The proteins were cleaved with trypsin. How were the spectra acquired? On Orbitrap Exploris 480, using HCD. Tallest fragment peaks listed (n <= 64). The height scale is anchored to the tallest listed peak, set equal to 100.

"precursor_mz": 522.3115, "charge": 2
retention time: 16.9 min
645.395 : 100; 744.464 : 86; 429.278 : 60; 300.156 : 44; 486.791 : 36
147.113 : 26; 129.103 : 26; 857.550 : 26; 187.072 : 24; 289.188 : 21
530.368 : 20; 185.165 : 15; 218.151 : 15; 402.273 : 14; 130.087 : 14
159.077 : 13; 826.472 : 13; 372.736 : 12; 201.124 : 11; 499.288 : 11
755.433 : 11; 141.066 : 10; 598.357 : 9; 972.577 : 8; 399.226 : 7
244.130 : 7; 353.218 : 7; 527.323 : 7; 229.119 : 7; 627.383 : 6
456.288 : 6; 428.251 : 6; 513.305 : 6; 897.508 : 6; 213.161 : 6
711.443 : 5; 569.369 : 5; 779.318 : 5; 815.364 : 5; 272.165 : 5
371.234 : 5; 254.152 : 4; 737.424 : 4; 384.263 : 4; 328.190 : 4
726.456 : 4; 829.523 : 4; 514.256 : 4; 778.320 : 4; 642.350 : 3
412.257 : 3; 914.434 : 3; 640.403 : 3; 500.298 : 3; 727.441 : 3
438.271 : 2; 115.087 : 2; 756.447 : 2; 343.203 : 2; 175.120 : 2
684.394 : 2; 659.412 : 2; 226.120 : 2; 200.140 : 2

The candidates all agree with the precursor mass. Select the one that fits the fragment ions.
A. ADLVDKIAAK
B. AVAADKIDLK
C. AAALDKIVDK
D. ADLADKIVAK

A; ADLVDKIAAK. Looking at matched b and y ions, we get 20 for A, 4 for B, 4 for C and 12 for D.

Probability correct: 99%
Marked peaks: y6 = 645.395; y7 = 744.464; y8++ = 429.278; b3 = 300.156; y9++ = 486.791; y1 = 147.113; y1-H2O = 129.103; y8 = 857.550; b2 = 187.072; y3 = 289.188; y5 = 530.368; LV-CO internal = 185.165; y2 = 218.151; y4 = 402.273; y1-NH3 = 130.087; a2 = 159.077; b8 = 826.472; y7++ = 372.736; y2-NH3 = 201.124; b7 = 755.433; y9 = 972.577; b4 = 399.226; DK internal = 244.130; DL internal = 229.119; y6-H2O = 627.383; DKIA internal = 428.251; precursor-H2O++ = 513.305; b9 = 897.508; LV internal = 213.161; a3 = 272.165; a4 = 371.234; b7-H2O = 737.424; y4-H2O = 384.263; DLV internal = 328.190; y7-H2O = 726.456; b5 = 514.256; b6 = 642.350; y7-NH3 = 727.441; y2-H2O = 200.140